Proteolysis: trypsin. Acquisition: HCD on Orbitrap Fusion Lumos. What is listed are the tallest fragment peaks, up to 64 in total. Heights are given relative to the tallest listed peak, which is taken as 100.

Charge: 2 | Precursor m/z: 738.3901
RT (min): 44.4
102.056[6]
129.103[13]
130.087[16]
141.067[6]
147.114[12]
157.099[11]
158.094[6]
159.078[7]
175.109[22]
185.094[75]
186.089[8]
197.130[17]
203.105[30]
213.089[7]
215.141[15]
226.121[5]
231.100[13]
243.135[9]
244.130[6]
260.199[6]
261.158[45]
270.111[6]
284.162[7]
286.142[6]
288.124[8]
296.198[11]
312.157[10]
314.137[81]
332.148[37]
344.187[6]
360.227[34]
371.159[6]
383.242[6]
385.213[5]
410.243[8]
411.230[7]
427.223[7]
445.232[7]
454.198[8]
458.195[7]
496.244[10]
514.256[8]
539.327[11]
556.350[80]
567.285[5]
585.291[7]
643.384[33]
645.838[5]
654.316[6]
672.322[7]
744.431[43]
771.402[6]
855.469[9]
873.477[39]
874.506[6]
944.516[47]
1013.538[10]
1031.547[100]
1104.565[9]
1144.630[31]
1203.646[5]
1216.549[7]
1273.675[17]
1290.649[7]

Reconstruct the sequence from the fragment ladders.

The precursor ion at m/z 738.3901 carries charge 2+, so its neutral mass is 1474.766 Da.

y fragments, read from the C-terminus, starting with one water and one proton (19.018):
y1 147.114: +128.096 = K
y2 261.158: +114.044 = N
y3 360.227: +99.069 = V
y5 556.350: +196.123 = possibly P + V (order not shown)
y6 643.384: +87.034 = S
y7 744.431: +101.047 = T
y8 873.477: +129.046 = E
y9 944.516: +71.039 = A
y10 1031.547: +87.031 = S
y11 1144.630: +113.083 = L/I
y12 1273.675: +129.045 = E
MH+ exceeds the last y ion by 202.10, corresponding to possibly T + T

b ions, from the N-terminus, starting at a proton (1.007):
b2 203.105: +202.098 = possibly T + T
b3 332.148: +129.043 = E
b4 445.232: +113.084 = L/I

Putting the steps together: {202.098}ELSAETS{196.123}VNK. This is not a full sequence. L stands for leucine or isoleucine, which have the same mass.

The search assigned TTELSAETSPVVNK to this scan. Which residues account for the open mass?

202.098 Da is TT, whose residues add up to 202.095.
196.123 Da is PV, whose residues add up to 196.121.
Total: 1474.752 Da calculated, 1474.766 Da from the precursor.

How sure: very high
What each peak is: 147.114 [y1], 261.158 [y2], 360.227 [y3], 556.350 [y5], 643.384 [y6], 744.431 [y7], 873.477 [y8], 944.516 [y9], 1031.547 [y10], 1144.630 [y11], 1273.675 [y12], 203.105 [b2], 332.148 [b3], 445.232 [b4], 129.103 [y1-H2O], 130.087 [y1-NH3], 244.130 [y2-NH3], 539.327 [y5-NH3], 855.469 [y8-H2O], 1013.538 [y10-H2O], 185.094 [b2-H2O], 314.137 [b3-H2O], 427.223 [b4-H2O], 514.256 [b5-H2O], 585.291 [b6-H2O], 175.109 [a2], 141.067 [internal SA-H2O], 159.078 [internal SA], 197.130 [internal PV], 213.089 [internal TE-H2O], 215.141 [internal EL-CO], 231.100 [internal TE], 243.135 [internal EL], 270.111 [internal SAE-H2O], 284.162 [internal SPV], 286.142 [internal TSP], 288.124 [internal SAE], 296.198 [internal PVV], 344.187 [internal TEL], 385.213 [internal TSPV], 410.243 [internal PVVN], 102.056 [Imm-E]